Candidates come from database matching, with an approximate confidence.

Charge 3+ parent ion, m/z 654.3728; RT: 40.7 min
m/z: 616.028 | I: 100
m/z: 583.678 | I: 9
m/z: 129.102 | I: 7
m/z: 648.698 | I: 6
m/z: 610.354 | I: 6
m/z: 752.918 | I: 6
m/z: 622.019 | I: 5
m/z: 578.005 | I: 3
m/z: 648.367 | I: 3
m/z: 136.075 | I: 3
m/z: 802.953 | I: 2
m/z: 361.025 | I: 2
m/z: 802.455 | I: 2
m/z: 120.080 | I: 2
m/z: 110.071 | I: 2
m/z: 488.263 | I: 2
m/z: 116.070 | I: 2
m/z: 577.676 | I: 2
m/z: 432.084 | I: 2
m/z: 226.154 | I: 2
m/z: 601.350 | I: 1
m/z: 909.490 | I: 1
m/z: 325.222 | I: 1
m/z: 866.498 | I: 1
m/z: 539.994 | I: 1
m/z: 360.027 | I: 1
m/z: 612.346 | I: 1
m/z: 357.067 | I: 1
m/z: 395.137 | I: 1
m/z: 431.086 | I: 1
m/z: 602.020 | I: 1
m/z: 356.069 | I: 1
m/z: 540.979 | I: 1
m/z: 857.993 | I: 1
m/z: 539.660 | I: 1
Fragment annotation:
| m/z | ion |
|---|---|
| 116.07 | y1 |
| 540.98 | y15(3+) |
| 583.68 | y16(3+) |
| 616.03 | y17(3+) |
| 648.37 | prec-18(3+) |
| 648.70 | prec-17(3+) |
| 752.92 | y14-17(2+) |
| 802.46 | y15-17(2+) |
| 802.95 | y15-17(2+) isotope |
| 857.99 | b16-17(2+) |
| 866.50 | b16(2+) |
| 909.49 | y8-17 |
Interpretation: DPKVPRAGTLPLRSSRNP (weak)
Measured neutral mass: 1960.097 Da

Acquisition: The analysed material came from Homo sapiens. Note that the peptides were measured with no protease digestion. Note that the data were acquired on LTQ Orbitrap with HCD fragmentation.